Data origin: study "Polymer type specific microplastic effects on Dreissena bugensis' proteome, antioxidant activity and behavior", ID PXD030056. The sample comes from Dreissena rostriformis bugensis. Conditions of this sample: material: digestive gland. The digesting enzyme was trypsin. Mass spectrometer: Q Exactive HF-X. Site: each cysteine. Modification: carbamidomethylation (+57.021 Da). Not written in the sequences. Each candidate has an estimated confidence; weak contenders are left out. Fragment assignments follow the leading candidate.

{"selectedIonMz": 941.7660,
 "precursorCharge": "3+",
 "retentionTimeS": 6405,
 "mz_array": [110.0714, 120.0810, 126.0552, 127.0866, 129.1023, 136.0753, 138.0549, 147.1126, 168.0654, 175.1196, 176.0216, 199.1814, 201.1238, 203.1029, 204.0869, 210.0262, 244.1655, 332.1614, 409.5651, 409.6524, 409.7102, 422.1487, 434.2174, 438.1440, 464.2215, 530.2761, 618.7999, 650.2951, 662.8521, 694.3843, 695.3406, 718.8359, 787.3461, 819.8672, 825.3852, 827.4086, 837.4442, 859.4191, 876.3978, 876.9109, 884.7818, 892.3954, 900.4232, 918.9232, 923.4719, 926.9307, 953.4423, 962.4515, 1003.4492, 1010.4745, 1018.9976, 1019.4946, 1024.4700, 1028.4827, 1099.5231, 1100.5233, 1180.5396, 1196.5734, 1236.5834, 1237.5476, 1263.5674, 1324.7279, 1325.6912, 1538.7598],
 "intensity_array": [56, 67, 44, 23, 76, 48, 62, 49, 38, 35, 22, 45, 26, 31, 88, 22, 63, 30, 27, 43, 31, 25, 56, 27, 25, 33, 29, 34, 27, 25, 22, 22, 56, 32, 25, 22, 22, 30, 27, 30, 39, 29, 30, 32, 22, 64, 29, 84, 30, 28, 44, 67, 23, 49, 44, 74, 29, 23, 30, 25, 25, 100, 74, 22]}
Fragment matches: nothing assigned
Interpretation: unknown